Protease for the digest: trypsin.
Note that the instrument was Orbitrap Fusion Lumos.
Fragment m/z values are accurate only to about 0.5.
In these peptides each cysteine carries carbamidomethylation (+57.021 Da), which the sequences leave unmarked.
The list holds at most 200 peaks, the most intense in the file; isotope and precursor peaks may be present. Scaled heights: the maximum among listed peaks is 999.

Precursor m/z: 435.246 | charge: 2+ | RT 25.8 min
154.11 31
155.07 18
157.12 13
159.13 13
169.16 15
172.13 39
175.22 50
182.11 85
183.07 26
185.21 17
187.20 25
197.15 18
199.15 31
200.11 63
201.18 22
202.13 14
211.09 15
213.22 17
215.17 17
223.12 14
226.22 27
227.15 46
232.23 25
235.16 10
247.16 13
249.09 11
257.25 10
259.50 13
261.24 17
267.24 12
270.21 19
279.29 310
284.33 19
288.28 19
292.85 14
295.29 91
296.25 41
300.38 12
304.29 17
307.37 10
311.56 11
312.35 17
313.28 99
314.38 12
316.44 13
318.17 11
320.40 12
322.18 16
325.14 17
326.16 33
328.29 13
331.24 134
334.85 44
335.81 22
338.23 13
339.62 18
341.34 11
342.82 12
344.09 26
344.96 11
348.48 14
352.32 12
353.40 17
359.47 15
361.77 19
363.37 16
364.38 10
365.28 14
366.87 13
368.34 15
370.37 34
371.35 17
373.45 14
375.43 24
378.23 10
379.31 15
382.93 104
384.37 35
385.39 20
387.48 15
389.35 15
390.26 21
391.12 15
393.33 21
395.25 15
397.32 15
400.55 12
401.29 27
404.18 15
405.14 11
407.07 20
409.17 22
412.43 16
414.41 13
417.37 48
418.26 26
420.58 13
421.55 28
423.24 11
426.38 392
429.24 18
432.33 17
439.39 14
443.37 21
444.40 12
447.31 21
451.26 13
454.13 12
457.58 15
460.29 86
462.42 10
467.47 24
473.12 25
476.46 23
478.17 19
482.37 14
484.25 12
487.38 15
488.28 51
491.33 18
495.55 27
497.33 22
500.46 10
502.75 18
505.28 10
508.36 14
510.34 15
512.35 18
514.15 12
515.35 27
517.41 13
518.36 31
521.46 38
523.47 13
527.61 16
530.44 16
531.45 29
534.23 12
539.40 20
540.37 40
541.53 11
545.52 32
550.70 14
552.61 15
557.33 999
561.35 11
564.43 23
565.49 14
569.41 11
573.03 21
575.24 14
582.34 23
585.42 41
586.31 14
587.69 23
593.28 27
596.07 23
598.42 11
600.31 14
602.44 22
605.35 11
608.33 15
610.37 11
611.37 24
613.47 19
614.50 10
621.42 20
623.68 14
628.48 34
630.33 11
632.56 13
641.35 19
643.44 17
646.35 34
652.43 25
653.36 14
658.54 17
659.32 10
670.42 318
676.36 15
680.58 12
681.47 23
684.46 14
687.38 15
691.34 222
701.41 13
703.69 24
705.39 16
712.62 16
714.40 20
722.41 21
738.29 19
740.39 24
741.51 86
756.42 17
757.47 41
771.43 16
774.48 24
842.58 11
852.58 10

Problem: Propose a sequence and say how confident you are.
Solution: QALPEVGR - 99%

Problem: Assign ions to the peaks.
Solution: 175.22 is y(1), 232.23 is y(2), 331.24 is y(3), 460.29 is y(4), 557.33 is y(5), 279.29 is y(5)²⁺, 670.42 is y(6), 741.51 is y(7), 200.11 is b(2), 652.43 is y(6)-H2O, 182.11 is b(2)-H2O, 295.29 is b(3)-H2O, 393.33 is b(4)-NH3, 172.13 is a(2), 313.28 is b(3) or y(3)-H2O, 426.38 is p-H2O²⁺, 653.36 is y(6)-H2O+i

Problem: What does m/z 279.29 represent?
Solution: At m/z 279.29: y(5)²⁺, corresponding to the last 5 residues (PEVGR), charge 2+.

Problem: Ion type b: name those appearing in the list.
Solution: b2.

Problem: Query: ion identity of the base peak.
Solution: The annotation at m/z 557.33 is y(5), which stands for the last 5 residues (PEVGR), charge 1+.

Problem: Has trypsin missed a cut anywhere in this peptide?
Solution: There are none.